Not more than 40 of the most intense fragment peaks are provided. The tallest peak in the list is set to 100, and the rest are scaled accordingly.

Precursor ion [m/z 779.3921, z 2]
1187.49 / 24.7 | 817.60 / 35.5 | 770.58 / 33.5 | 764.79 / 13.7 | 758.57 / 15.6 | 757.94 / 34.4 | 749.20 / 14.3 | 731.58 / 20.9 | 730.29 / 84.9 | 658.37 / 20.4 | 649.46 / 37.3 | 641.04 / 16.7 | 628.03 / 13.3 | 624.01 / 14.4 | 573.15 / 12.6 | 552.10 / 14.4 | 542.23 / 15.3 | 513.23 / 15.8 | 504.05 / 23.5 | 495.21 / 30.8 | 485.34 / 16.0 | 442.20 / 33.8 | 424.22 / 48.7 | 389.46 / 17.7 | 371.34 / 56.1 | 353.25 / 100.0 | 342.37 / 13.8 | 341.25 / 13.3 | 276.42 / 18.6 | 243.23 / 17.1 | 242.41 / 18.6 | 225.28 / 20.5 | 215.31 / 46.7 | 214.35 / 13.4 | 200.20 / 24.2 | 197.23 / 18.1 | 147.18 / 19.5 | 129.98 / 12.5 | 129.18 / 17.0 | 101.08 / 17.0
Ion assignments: {"y1 +K": 147.18, "y2 +E": 276.42, "y3 +L": 389.46, "y6 +PED": 730.29, "y7 +S": 817.60, "y11": 1187.49, "y12^2+ +Q": 658.37, "b3 +ELQ": 371.34, "b4 +A": 442.20, "b5 +A": 513.23, "y1-H2O": 129.18, "b2-H2O": 225.28, "b3-H2O": 353.25, "b4-H2O": 424.22, "a2": 215.31, "a5": 485.34, "a6": 542.23, "y8^2+ or b5-H2O": 495.21, "precursor-H2O^2+": 770.58}
Ranking:
  ELQAAGK[+43.0058]SPEDLEK (prob. 90%)
Backbone bonds with an ion: 9 of 13
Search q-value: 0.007
Neutral mass: 1556.770 Da
Order taken from the database: E1-L2, G6-K7, P9-D11

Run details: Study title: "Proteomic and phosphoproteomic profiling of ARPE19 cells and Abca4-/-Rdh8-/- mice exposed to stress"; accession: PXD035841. Organisms in this study: Homo sapiens and Mus musculus. The digest was prepared with trypsin. Spectra were acquired by HCD fragmentation; the instrument was Orbitrap Fusion Lumos. Low-resolution MS/MS; allow 0.5 m/z on fragment masses.